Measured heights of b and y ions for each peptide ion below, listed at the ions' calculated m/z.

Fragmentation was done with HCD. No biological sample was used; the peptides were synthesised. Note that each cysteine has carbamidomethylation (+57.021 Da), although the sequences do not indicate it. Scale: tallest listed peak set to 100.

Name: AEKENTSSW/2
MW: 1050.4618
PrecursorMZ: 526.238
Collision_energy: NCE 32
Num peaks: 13
201.0870 18 b2
205.0972 100 y1
292.1292 75 y2
329.1819 2 b3
379.1612 3 y3
458.2245 11 b4
572.2675 9 b5
594.2518 4 y5
673.3151 10 b6
760.3472 9 b7
847.3792 10 b8
851.3893 23 y7
980.4319 4 y8

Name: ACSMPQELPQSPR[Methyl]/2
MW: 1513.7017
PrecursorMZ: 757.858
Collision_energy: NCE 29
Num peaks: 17
189.1346 1 y1
232.0750 8 b2
286.1874 4 y2
319.1071 25 b3
373.2194 2 y3
450.1476 1 b4
533.2880 40 y9^2
598.3307 44 y5
598.8082 5 y10^2
711.4148 10 y6
804.3015 1 b7
840.4574 11 y7
917.3856 2 b8
968.5160 5 y8
1065.5687 100 y9
1196.6093 4 y10
1283.6412 9 y11

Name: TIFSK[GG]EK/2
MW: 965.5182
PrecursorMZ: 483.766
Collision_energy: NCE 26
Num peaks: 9
215.1390 26 b2
276.1554 1 y2
362.2074 2 b3
376.7005 7 y5^2
433.2425 2 y6^2
518.2933 4 y3
605.3253 18 y4
752.3937 100 y5
865.4778 1 y6

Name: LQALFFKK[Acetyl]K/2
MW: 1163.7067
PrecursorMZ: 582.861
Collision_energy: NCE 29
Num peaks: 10
147.1128 10 y1
242.1499 60 b2
313.1870 39 b3
445.3133 5 y3
462.2893 13 y7^2
526.3186 25 y8^2
592.3817 18 y4
739.4501 34 y5
852.5342 27 y6
923.5713 100 y7

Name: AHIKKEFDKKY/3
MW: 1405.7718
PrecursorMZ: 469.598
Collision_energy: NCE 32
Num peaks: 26
182.0812 43 y1
209.1033 100 b2
289.6923 10 b5^2
310.1761 19 y2
322.1874 22 b3
350.6869 8 y5^2
354.2136 12 b6^2
427.7478 5 b7^2
438.2711 20 y3
450.2823 3 b4
479.2556 8 y7^2
485.2613 13 b8^2
543.3031 20 y8^2
549.3087 21 b9^2
553.2980 8 y4
599.8452 66 y9^2
613.3562 22 b10^2
668.3746 6 y10^2
700.3665 11 y5
707.4199 3 b6
829.4091 7 y6
854.4883 2 b7
957.5040 8 y7
969.5153 4 b8
1085.5990 1 y8
1097.6102 2 b9

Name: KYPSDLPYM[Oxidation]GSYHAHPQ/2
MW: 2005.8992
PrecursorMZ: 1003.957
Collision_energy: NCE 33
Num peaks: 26
147.0764 13 y1
244.1292 100 y2
292.1656 14 b2
381.1881 17 y3
452.2252 7 y4
522.2218 1 y9^2
589.2841 9 y5
591.2773 11 b5
603.7535 1 y10^2
652.2798 18 y11^2
704.3614 11 b6
708.8219 5 y12^2
752.3475 4 y6
766.3354 3 y13^2
778.3480 7 b13^2
809.8514 2 y14^2
813.8665 3 b14^2
839.3795 4 y7
858.3777 21 y15^2
882.3959 4 b15^2
896.4009 15 y8
939.9094 4 y16^2
1043.4364 4 y9
1206.4996 3 y10
1303.5525 21 y11
1416.6365 2 y12

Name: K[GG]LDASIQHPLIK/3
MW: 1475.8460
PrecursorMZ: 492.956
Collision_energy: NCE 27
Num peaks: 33
147.1128 46 y1
187.1441 1 y3^2
235.6705 2 y4^2
260.1969 17 y2
304.2000 15 y5^2
315.1663 2 b5^2
356.2292 19 b2
368.2292 7 y6^2
371.7083 2 b6^2
373.2809 7 y3
424.7713 11 y7^2
435.7376 1 b7^2
468.2873 33 y8^2
470.3337 95 y4
471.2562 16 b3
503.8058 23 y9^2
504.2671 20 b8^2
542.2933 10 b4
561.3193 100 y10^2
607.3926 54 y5
609.3355 43 b10^2
617.8613 41 y11^2
629.3253 48 b5
665.8775 24 b11^2
735.4512 36 y6
742.4094 16 b6
848.5353 7 y7
870.4680 19 b7
935.5673 7 y8
1006.6044 3 y9
1007.5269 4 b8
1121.6313 4 y10
1234.7155 1 y11